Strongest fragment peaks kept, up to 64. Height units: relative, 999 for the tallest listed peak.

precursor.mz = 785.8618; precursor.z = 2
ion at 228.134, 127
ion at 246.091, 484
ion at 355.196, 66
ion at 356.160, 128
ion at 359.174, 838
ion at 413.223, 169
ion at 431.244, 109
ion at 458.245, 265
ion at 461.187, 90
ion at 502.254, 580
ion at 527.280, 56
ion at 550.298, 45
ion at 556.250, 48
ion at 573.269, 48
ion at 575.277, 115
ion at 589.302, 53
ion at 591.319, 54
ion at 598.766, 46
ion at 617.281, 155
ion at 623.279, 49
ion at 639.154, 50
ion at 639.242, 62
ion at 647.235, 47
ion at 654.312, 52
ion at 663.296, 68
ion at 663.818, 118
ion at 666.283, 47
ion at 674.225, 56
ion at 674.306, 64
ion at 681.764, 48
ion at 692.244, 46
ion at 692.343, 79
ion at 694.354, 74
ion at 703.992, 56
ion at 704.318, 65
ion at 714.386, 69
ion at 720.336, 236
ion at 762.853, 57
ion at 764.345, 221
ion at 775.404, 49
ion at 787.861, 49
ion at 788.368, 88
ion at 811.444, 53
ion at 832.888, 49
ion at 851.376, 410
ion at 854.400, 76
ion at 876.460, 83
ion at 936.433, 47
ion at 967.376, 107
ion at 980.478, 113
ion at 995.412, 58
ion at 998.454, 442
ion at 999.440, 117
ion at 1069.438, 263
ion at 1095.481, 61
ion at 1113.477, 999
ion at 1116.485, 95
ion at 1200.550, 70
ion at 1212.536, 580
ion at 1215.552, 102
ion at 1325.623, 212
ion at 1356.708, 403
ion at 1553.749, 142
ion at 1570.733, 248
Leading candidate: MNIVDFSFDPEEK
How sure: near certain
Monoisotopic mass: 1569.7021 Da; Mass error: +4.4 ppm; Cleavages seen: 8 of 12; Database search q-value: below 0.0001; Observed mass: 1569.709 Da
Fragment matches: {"NI internal": 228.13, "b2": 246.09, "b3": 359.17, "b4": 458.25, "y4": 502.25, "b5-NH3": 556.25, "b5": 573.27, "y5": 617.28, "y11-H2O++": 654.31, "a6": 692.34, "b6": 720.34, "y6": 764.35, "y7": 851.38, "b8-H2O": 936.43, "y8": 998.45, "y9-H2O": 1095.48, "y9": 1113.48, "y10": 1212.54, "y11": 1325.62}

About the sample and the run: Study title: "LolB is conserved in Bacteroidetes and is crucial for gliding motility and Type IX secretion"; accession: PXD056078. The analysed material came from Flavobacterium johnsoniae. Outer membrane fractions of Flavobacterium johnsoniae wild type and lolA1 or lolB1 deletion strains grown in rich CYE medium were compared by label-free proteomics. The aim was to see which outer membrane proteins and lipoproteins, especially gliding and Type IX secretion components, depend on LolA1 and LolB1. Cleavage enzyme: trypsin. Source instrument: timsTOF Pro.